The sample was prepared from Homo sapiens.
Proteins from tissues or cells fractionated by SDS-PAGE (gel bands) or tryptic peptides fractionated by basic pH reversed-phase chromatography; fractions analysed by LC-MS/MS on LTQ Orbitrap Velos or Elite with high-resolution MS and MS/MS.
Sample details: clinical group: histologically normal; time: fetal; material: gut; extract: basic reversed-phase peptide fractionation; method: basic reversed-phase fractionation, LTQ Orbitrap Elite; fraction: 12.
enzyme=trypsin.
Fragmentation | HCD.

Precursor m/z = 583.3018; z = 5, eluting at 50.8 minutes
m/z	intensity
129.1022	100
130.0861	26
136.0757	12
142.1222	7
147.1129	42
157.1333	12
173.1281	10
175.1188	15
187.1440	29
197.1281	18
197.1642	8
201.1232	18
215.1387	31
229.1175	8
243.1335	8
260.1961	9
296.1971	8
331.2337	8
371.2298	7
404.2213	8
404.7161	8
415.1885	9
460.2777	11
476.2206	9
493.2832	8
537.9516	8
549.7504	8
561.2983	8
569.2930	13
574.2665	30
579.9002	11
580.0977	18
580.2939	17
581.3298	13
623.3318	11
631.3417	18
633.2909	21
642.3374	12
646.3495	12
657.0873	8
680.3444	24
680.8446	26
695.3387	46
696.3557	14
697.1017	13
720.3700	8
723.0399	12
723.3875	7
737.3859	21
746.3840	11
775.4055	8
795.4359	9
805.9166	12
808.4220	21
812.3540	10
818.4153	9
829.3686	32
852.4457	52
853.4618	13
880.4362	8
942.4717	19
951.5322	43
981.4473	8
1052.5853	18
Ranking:
1) KLEM[Oxidation]DLKDLEAHIDSANKNRDEAIK [99%]
Modified residues: oxidation on M4 | Elemental formula: C122H206N36O44S | Monoisotopic mass: 2911.4709 Da | Mass error: +0.6 ppm | Share of listed intensity explained: 39% | Cleavages seen: 13 of 24 | From protein: Myosin-9 (MYH9, P35579) | Protein's organism: Homo sapiens
Peak assignments:
129.1022	y1-H2O
130.0861	y1-NH3
147.1129	y1
260.1961	y2
331.2337	y3
371.2298	b3
460.2777	y4
561.2983	y15+++
569.2930	b5-CH4SO
579.9002	precursor-NH3^5
580.0977	precursor-NH3^5 isotope
580.2939	precursor-NH3^5 2nd isotope
623.3318	y11++
633.2909	b5
680.3444	y18+++
680.8446	y12++
720.3700	b12++
723.0399	y19+++
737.3859	y13++
746.3840	b6
805.9166	y14++
818.4153	b21+++